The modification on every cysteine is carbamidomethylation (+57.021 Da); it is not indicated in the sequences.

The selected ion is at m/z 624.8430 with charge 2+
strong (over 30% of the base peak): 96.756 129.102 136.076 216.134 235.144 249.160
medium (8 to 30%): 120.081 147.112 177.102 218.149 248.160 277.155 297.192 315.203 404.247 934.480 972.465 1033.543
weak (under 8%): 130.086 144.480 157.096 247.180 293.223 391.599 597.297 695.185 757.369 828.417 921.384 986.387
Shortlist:
- SKVTNTVDSVAK (0.90)
Chemical formula: C52H93N15O20
Calculated monoisotopic mass: 1247.6721 Da
Precursor error: -0.5 ppm
Share of listed intensity explained: 47%
Neutral mass: 1247.671 Da
Fragment annotation: {"y1": 147.112, "y2": 218.149, "y4": 404.247, "y9": 934.480, "y10": 1033.543, "b2": 216.134, "b3": 315.203, "y1-H2O": 129.102, "y1-NH3": 130.086, "b3-H2O": 297.192}

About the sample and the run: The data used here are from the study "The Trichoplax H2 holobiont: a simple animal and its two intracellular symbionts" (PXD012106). organism=Trichoplax sp. H2. Conditions of this sample: material: whole animals. Protein digestion was performed with trypsin. The spectra come from Q Exactive, and fragmentation was by HCD.